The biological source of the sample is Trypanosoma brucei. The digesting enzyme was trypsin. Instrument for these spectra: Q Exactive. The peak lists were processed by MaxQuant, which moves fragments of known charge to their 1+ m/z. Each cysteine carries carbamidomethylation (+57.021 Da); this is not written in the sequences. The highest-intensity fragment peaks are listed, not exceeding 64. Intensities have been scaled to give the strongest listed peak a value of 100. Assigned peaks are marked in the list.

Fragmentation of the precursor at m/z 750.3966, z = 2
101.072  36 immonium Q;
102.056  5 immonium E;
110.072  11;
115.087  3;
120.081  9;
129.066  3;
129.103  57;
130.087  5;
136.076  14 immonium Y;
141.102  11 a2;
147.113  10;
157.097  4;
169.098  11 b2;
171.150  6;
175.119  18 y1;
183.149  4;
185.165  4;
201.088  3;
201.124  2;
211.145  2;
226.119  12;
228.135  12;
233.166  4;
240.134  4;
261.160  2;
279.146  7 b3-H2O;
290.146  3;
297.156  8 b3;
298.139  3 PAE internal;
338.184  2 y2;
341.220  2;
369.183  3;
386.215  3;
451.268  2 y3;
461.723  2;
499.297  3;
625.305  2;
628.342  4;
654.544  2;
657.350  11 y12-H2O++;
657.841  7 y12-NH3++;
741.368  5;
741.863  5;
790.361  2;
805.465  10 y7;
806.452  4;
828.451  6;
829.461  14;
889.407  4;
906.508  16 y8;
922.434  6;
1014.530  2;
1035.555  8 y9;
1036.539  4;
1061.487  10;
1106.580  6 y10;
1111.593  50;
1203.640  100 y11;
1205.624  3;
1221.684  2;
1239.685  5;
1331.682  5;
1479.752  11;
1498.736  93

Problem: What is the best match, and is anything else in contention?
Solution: APQPAETGPSLLYR - 0.99

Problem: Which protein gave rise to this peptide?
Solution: Nucleoside-diphosphate kinase (Tb10.6k15.3460, Q38AP0), residues 2025 to 2038.

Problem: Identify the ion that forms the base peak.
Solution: m/z 1203.640 = y11; the last 11 residues (PAETGPSLLYR), charge 1+.

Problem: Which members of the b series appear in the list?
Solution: b2 and b3.